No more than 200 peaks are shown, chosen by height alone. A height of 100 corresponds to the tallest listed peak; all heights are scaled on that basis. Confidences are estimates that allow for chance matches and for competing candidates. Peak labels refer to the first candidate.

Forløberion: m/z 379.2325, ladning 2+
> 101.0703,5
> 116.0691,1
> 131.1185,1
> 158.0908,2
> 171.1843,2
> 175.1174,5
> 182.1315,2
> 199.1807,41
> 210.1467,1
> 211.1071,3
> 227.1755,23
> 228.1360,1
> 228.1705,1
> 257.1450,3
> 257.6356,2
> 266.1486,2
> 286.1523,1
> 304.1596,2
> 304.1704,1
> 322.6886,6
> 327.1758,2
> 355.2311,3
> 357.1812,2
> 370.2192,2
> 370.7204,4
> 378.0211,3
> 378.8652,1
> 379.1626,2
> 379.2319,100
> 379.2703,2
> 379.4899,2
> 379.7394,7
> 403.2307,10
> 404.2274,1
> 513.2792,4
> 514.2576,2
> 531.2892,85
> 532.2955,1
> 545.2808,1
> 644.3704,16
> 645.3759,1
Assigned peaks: 175.1174 [y1] | 403.2307 [y3] | 531.2892 [y5] | 266.1486 [y5^2] | 644.3704 [y6] | 322.6886 [y6^2] | 227.1755 [b2] | 355.2311 [b4] | 158.0908 [y1-17] | 513.2792 [y5-18] | 514.2576 [y5-17] | 257.1450 [y5-18^2] | 257.6356 [y5-17^2] | 199.1807 [a2] | 370.2192 [parent-18^2] | 370.7204 [parent-17^2] | 379.2319 [parent^2] | 532.2955 [y5 iso1] | 645.3759 [y6 iso1]
Proposed peptides: {"LLAGLDR": "very likely, 90%"}
Modifications: none
Elemental formula: C33H60N10O10
Calculated mass: 756.4494 Da
Cleavages seen: 4 of 6
Observed mass: 756.450 Da

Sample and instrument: Digest: trypsin. Fragmentation type: HCD.